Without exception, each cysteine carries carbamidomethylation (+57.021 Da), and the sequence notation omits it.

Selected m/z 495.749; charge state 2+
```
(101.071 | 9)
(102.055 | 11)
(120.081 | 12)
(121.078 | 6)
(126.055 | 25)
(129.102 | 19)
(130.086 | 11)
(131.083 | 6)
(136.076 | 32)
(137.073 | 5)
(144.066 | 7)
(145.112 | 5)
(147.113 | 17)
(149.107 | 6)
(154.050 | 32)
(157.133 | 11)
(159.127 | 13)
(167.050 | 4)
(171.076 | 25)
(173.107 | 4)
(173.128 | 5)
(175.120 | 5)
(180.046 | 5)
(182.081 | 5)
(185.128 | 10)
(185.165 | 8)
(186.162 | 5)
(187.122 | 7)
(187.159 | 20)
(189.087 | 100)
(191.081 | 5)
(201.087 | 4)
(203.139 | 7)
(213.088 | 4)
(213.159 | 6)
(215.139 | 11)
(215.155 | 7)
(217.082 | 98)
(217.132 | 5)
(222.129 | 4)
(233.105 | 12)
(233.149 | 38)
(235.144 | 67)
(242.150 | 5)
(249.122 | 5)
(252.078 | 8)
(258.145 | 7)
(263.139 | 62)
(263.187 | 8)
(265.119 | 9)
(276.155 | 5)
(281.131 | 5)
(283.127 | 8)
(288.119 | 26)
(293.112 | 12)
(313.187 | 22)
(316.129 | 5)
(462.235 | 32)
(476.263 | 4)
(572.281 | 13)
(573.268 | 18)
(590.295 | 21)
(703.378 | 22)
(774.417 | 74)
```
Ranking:
1. SEAIQWEK | 99%
Mods: none
Molecular formula: C44H67N11O15
Matched intensity: 50%
Cleavages seen: 6 of 7
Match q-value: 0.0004
Protein match: UTP--glucose-1-phosphate uridylyltransferase (LOC112290168, A0A2K1L6A2)
Annotation: 189.09: a2 | 217.08: b2 | 774.42: y6 | 462.24: y3 | 288.12: b3 | 313.19: int AIQ | 703.38: y5 | 590.30: y4 | 129.10: y1-H2O | 573.27: y4-NH3 | 147.11: y1 | 572.28: y4-H2O | 102.06: imm. E | 130.09: y1-NH3 | 157.13: int AI-CO | 185.13: int AI | 101.07: imm. Q | 258.15: y2-H2O | 242.15: int IQ | 276.16: y2 | 316.13: int WE | 201.09: int EA

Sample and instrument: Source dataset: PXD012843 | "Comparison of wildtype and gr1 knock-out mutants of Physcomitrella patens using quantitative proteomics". Source species: Physcomitrium patens. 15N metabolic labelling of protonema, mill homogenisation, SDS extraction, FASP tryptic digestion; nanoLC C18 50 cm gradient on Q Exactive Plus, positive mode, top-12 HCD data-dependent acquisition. Sample details: material: protonema; treatment: high light; time: 1 h; mixed genotypes: wild type background (plastid roGFP2 sensor line) and gr1 knockout. Proteolysis: trypsin. Fragment ions were generated by HCD.